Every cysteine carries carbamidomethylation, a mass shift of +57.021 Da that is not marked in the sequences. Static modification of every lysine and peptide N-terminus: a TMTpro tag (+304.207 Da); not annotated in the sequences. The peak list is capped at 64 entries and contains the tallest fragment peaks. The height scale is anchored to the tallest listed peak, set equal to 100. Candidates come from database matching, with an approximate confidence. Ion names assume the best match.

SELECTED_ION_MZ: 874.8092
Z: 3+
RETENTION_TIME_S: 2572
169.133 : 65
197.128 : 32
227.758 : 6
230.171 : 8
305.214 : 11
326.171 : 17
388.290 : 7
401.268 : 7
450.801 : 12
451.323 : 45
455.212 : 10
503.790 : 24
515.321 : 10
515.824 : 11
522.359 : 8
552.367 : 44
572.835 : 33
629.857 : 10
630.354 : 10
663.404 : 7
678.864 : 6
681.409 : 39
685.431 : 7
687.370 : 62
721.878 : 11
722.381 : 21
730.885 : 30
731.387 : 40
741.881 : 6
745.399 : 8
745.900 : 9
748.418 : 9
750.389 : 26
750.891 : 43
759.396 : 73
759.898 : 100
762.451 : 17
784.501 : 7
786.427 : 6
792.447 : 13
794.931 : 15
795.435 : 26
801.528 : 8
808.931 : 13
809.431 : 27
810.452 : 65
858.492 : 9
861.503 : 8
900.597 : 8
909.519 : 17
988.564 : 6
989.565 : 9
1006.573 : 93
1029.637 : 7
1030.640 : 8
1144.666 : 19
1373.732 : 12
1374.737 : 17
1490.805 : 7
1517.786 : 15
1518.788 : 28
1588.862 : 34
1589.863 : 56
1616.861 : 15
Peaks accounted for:
ion	m/z
y1 +K	451.323
y2 +T	552.367
y3 +E	681.409
y4 +E	810.452
y5 +V	909.519
y6 +P	1006.573
y6²⁺	503.790
b5	801.528
b5²⁺	401.268
b6 +V	900.597
b6²⁺	450.801
b7 +E	1029.637
b7²⁺	515.321
b8 +D	1144.666
b8²⁺	572.835
b9²⁺ +N	629.857
b10 +D	1373.732
b10²⁺	687.370
b11²⁺ +S	730.885
b12 +G	1517.786
b12²⁺	759.396
b13 +V	1616.861
b13²⁺	808.931
y3-H2O	663.404
y4-H2O	792.447
y6-H2O	988.564
b4-NH3	685.431
b5-NH3	784.501
b11-H2O²⁺	721.878
b12-H2O²⁺	750.389
a13	1588.862
int. VP-CO	169.133
int. VP	197.128
int. PVE	326.171
int. PVEE	455.212
intact tag	305.214
b7²⁺ isotope	515.824
b9²⁺ isotope	630.354
b11²⁺ isotope	731.387
b12-H2O²⁺ isotope	750.891
b12²⁺ isotope	759.898
b7 isotope	1030.640
b10 isotope	1374.737
a13 isotope	1589.863
Plausible peptides:
#1 RGALVVEDNDSGVPVEETK (prob. 99%)
Mass error: -3.8 ppm
Bonds covered: 14 of 18
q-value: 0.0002
Protein's organism: Homo sapiens
Neutral mass: 2621.406 Da
Order not shown by the fragments: R1-V5

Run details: The specimen is from Homo sapiens. Recorded for this sample: material: cells. The digestion used trypsin. MS2 fragmentation method: HCD.